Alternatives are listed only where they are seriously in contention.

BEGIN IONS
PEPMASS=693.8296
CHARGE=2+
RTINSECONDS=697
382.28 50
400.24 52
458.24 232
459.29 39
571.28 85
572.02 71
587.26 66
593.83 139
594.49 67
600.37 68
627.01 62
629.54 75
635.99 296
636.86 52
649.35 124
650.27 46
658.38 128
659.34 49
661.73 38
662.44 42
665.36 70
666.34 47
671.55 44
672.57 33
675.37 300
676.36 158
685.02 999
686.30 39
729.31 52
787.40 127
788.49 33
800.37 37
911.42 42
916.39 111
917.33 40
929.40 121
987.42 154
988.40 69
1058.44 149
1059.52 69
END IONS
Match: AEKAAEEAEPADR
How sure: 0.99
PTMs: none
Molecular formula: C56H91N17O24
Monoisotopic mass: 1385.6423 Da
Mass error: +1.7 ppm
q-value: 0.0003
Measured neutral mass: 1385.645 Da
Cleavage: one end was not made by the enzyme
Peaks accounted for:
  458.24 y4
  587.26 y5
  787.40 y7
  916.39 y8
  987.42 y9
  1058.44 y10
  593.83 y11^2
  400.24 b4
  600.37 b6
  729.31 b7
  800.37 b8
  929.40 b9
  649.35 y12-18^2
  382.28 b4-18
  911.42 b9-18
  658.38 y6 or y12^2
  685.02 p-18^2
  459.29 y4 13C
  788.49 y7 13C
  917.33 y8 13C
  988.40 y9 13C
  1059.52 y10 13C

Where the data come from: Sample conditions: run type: standard; material: synthetic tryptic peptide pool. These are CID spectra acquired on Orbitrap Fusion ETD. Low-resolution MS/MS; allow 0.5 m/z on fragment masses. These are synthetic peptides, not a digest.